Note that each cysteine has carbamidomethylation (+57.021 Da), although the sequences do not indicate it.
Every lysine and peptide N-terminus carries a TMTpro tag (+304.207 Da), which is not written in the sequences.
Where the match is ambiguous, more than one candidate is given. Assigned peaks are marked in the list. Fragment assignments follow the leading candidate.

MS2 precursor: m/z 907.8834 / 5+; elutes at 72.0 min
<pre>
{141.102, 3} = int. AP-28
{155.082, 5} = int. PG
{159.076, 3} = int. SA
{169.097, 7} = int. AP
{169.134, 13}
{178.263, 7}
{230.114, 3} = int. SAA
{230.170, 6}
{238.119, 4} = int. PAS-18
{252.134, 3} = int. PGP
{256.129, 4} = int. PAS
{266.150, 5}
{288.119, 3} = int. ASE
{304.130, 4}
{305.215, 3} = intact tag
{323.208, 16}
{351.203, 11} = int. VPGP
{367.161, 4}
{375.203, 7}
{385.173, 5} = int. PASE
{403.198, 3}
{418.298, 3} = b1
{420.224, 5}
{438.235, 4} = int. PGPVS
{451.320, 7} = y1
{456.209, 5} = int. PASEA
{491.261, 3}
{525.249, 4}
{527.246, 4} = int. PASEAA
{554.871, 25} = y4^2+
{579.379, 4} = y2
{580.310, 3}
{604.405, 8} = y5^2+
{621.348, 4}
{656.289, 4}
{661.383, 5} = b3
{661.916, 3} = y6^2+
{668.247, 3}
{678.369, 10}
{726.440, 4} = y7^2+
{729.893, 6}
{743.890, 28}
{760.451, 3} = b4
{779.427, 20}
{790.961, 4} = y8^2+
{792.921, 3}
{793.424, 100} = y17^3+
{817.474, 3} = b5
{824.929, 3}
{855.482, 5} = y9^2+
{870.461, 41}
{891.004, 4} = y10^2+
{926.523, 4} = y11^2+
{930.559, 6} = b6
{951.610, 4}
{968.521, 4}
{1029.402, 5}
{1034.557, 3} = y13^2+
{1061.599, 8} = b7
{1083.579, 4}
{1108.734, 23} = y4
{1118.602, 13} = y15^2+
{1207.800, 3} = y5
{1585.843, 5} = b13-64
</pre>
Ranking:
#1 IQDVGLMPMGGM[Oxidation]VPGPVSAAAPASEAAEEEDVPKQK, toss-up, 50%
#2 IQDVGLMPM[Oxidation]GGMVPGPVSAAAPASEAAEEEDVPKQK, toss-up, 45%
Protein: Large ribosomal subunit protein bL12m (Mrpl12, Q9DB15)
Protein positions: 93-128
Observed mass: 4534.381 Da

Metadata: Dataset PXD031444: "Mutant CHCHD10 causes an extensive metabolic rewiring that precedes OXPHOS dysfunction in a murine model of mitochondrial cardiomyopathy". Species sampled: Mus musculus. Sample conditions: material: heart. Enzyme: trypsin. Fragmentation by HCD; spectra measured on Orbitrap Fusion Lumos.